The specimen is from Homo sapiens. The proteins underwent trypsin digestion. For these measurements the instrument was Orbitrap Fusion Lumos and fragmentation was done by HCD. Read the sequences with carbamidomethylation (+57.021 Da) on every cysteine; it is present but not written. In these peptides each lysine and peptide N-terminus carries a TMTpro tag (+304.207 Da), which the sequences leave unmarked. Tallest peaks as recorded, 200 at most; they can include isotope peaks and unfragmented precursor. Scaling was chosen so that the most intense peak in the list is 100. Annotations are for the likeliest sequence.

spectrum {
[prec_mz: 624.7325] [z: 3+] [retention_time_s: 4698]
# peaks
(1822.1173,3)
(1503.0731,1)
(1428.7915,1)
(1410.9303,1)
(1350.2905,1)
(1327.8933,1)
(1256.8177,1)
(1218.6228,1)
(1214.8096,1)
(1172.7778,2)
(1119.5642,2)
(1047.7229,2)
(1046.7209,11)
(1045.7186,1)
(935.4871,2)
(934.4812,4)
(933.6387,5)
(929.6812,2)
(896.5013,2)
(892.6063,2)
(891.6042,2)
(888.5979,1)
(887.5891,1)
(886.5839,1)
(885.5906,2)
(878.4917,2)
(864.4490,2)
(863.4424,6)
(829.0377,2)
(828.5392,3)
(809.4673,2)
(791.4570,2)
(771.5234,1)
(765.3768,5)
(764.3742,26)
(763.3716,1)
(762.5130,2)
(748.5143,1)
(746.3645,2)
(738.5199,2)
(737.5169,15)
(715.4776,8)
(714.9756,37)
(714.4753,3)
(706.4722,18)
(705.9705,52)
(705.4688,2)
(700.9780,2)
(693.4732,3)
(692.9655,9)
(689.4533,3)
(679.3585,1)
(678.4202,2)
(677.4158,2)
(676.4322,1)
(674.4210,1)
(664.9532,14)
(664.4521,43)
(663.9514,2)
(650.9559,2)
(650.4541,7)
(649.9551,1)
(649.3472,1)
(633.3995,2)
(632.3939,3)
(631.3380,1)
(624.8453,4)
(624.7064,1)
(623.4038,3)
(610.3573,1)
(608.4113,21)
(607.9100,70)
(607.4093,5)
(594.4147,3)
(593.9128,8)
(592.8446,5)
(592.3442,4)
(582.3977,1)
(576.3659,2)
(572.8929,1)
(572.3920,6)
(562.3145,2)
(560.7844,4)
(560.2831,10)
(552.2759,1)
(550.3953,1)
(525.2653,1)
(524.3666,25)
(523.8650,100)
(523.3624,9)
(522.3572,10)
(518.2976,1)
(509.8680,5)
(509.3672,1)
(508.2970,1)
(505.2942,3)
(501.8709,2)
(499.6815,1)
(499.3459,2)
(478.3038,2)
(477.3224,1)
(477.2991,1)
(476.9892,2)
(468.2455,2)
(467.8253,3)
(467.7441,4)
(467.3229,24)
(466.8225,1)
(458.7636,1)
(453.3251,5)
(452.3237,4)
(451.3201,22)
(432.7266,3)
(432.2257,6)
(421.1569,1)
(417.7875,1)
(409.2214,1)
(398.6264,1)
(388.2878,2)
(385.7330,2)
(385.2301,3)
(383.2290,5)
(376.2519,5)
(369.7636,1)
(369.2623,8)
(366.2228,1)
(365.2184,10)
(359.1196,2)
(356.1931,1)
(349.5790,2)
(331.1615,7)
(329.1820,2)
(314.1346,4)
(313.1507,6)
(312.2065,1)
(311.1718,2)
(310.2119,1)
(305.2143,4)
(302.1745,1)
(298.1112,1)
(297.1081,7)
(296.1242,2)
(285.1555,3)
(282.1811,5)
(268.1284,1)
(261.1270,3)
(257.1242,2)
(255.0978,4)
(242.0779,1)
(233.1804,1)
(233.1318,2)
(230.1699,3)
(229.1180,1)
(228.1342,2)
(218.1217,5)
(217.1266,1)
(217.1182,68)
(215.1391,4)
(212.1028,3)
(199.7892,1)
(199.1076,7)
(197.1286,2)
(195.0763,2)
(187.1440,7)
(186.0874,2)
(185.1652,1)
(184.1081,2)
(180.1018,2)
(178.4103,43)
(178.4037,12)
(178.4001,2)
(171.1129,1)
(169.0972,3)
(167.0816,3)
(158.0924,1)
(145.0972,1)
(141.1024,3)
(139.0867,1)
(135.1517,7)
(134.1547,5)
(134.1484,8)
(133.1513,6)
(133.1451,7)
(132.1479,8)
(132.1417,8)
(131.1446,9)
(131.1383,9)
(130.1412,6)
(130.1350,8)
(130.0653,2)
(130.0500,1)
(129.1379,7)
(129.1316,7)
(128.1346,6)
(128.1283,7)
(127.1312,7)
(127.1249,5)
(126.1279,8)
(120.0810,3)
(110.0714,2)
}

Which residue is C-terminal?
Threonine, written T.

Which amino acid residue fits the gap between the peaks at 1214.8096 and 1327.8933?
A difference of 113.0837 is observed; it matches leucine or isoleucine (L/I), residue mass 113.0841.

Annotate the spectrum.
b4^2	523.8650
b6^2	607.9100
y2	217.1182
b8-18^2	705.9705
b7^2	664.4521
b8^2	714.9756
b4^2 M+1	524.3666
b3^2	467.3229
b6^2 M+1	608.4113
b8-18^2 M+1	706.4722
b1	737.5169
b7^2 M+1	664.9532
b4	1046.7209
tag reporter	131.1383
tag reporter	131.1446
b1^2	369.2623
b8^2 M+1	715.4776
tag reporter	132.1479
tag reporter	134.1484
tag reporter	126.1279
tag reporter	132.1417
tag reporter	130.1350
tag reporter	133.1451
tag reporter	135.1517
y2-18	199.1076
int. LT-28	187.1440
y3	331.1615
tag reporter	129.1316
tag reporter	128.1283
tag reporter	129.1379
tag reporter	127.1312
tag reporter	128.1346
tag reporter	133.1513
y3-18	313.1507
tag reporter	130.1412
b5^2	572.3920
tag reporter	127.1249
b3	933.6387
tag reporter	134.1547
y2 M+1	218.1217
int. LPA	282.1811
int. PALT	383.2290
y3-17	314.1346
intact tag	305.2143
int. LT	215.1391
int. NP	212.1028
b3^2 M+1	467.8253
int. PA	169.0972
b10^2	828.5392
int. PA-28	141.1024
b4 M+1	1047.7229
b9-18^2	762.5130
b10^2 M+1	829.0377
int. TIN	329.1820
int. TIN-18	311.1718
b1 M+1	738.5199
int. IN	228.1342
int. NP-28	184.1081
int. PV	197.1286
int. PVLPA	478.3038
int. PALTIN	610.3573
int. PVL	310.2119
b6	1214.8096
b7	1327.8933
b1^2 M+1	369.7636
b5^2 M+1	572.8929
b2^2	417.7875
b8-18	1410.9303
b9^2	771.5234

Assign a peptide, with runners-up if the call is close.
KPVLPALTINPT - 0.99